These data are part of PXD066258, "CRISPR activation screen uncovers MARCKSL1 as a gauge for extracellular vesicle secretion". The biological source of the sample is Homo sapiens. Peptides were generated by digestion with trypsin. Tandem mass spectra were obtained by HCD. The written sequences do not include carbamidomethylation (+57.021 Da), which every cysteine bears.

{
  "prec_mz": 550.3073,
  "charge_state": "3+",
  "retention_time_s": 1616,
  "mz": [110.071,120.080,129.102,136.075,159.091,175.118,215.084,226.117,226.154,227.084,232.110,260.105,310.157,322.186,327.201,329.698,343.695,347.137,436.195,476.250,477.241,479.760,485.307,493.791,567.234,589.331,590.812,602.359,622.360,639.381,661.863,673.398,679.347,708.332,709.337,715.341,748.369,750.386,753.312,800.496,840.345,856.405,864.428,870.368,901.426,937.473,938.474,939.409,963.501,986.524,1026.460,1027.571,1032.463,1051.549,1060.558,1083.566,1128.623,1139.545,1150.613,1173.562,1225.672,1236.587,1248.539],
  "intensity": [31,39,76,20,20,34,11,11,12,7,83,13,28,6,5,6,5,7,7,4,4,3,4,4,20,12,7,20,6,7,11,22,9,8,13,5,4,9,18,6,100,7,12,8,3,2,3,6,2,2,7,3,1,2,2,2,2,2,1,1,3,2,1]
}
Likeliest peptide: KPTPPTK(+226.08)ASNLLR
Estimated confidence: fairly confident, 90%
Alternative assignments: n/a
Molecular formula: C73H125N21O20S
Monoisotopic mass: 1647.9130 Da
Mass error: -7.9 ppm
Backbone bonds with an ion: 8 of 12
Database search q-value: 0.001
Protein match: CD2-associated protein (CD2AP, Q9Y5K6)
Protein positions: 391-403
Organism: Homo sapiens
Stretches of unproven order: K1-P2, S9-L12
Explained peaks: y1 175.118; b2 226.154; b3 327.201; b7-H2O^2 479.760; y5 602.359; b6 622.360; y10^2 661.863; y6 673.398; y7 1027.571; y8 1128.623; y9 1225.672